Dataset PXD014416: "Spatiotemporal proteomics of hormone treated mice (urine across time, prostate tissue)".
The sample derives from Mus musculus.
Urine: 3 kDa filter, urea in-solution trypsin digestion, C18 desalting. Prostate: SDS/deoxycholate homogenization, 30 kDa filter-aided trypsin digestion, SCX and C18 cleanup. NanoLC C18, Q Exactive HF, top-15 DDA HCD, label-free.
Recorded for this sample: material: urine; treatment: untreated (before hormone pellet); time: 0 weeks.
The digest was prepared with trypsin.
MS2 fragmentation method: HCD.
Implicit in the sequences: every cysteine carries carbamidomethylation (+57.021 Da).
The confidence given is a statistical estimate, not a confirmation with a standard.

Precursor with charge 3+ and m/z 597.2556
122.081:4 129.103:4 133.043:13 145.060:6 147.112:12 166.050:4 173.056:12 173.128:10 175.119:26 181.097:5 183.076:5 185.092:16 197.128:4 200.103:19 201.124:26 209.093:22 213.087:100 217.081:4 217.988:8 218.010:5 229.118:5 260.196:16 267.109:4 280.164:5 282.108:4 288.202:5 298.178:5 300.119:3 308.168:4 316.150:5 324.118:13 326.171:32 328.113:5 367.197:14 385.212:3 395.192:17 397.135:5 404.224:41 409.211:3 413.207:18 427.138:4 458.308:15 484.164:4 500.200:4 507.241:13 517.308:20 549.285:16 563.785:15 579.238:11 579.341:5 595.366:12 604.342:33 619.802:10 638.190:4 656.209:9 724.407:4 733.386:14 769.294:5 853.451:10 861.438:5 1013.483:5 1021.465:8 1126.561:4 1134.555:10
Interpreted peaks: 175.119 (y1 +R) | 404.224 (y4 +GTA) | 517.308 (y5 +L) | 604.342 (y6 +S) | 733.386 (y7 +E) | 367.197 (y7 2+) | 861.438 (y8 +Q) | 1021.465 (y9 +C) | 1134.555 (y10 +I) | 173.056 (b2 +N[Deamidated]G) | 656.209 (b6) | 769.294 (b7 +I) | 638.190 (b6-H2O) | 145.060 (a2) | 427.138 (int CEH) | 484.164 (int GCEH) | 133.043 (immonium C(cam))
Rank 1: N[Deamidated]GGCEHICQESLGTAR
Certainty: 98%
Calculated mass: 1788.7519 Da; Matched intensity: 30%; Cleavages seen: 9 of 15; Observed mass: 1788.745 Da; Residues whose order the peaks leave open: N1-G2, G3-H6, G13-A15